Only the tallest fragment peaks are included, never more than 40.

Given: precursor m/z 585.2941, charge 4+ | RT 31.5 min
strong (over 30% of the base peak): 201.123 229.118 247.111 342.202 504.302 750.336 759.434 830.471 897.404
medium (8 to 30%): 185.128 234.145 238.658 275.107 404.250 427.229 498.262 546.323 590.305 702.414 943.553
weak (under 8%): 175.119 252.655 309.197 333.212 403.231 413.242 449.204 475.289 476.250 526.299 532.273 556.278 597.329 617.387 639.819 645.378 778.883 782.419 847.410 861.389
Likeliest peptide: IRPHIFFDDHMFHIEGAQK
Posterior probability: 90%
Mods: none
Monoisotopic mass: 2337.1477 Da
Bond coverage: 7 of 18
Stretches of unproven order: I1-H4, F6-H10, M11-F12, G16-K19
Assignments: 175.119 = b3-H2O++, 252.655 = b4++, 309.197 = b5++, 403.231 = y4, 504.302 = b4, 532.273 = y5, 617.387 = b5, 639.819 = b10++, 778.883 = b12++, 782.419 = y7, 847.410 = b13++, 861.389 = y14++

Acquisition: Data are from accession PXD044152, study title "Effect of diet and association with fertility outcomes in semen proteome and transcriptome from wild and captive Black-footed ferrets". The sample comes from Mustela nigripes. Recorded for this sample: material: semen (pooled by diet group); method: C18 nanoLC 60 min, Orbitrap Exploris 480, data-dependent acquisition. Proteolytic enzyme: trypsin.